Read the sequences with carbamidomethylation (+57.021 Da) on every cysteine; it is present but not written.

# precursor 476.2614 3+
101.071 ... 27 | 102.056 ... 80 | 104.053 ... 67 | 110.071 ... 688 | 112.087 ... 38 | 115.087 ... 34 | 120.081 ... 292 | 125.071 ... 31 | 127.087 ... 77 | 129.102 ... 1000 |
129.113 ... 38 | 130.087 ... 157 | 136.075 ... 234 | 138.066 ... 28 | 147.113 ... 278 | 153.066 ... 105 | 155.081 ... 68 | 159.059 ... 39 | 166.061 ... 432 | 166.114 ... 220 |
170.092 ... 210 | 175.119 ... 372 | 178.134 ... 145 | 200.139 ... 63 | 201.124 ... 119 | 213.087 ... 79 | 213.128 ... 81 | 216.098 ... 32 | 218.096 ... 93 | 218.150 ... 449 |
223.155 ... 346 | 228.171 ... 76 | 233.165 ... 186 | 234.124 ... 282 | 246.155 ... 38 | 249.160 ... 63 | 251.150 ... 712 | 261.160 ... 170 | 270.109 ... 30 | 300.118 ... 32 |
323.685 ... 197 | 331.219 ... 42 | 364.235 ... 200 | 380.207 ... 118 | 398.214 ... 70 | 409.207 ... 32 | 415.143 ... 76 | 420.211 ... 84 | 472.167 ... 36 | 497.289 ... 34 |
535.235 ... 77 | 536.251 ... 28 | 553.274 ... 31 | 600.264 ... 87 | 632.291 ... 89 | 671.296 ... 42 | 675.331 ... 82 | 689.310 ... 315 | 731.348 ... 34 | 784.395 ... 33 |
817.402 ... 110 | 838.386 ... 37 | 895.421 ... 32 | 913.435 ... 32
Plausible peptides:
1) IHLFVKGPDSDAK 0.99
PTMs: none | Calculated mass: 1425.7616 Da | Precursor error: +0.5 ppm | Matched intensity: 62% | Cleavages seen: 9 of 12 | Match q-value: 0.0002 | From protein: Methenyltetrahydromethanopterin cyclohydrolase (mch, N0BBM5) | Observed mass: 1425.762 Da | Order not fixed by the main ion series: I1-H2, F4-V5, S10-D11
Assignments: 147.113 y1 | 218.150 y2 | 420.211 y4 | 535.235 y5 | 632.291 y6 | 689.310 y7 | 817.402 y8 | 409.207 y8²⁺ | 251.150 b2 | 364.235 b3 | 129.102 y1-H2O | 130.087 y1-NH3 | 200.139 y2-H2O | 201.124 y2-NH3 | 671.296 y7-H2O | 223.155 a2 | 127.087 int(GP-CO) | 155.081 int(GP) | 213.087 int(PD) | 228.171 int(VK) | 233.165 int(LF-CO) | 261.160 int(LF) | 270.109 int(GPD) | 300.118 int(PDS) | 415.143 int(PDSD) | 497.289 int(HLFV) | 110.071 immonium H | 120.081 immonium F

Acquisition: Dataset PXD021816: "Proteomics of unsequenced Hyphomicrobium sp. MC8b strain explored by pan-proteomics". organism=Hyphomicrobium sp. MC8b. Enzymatic digestion was performed using trypsin. Spectrometer: Q Exactive HF.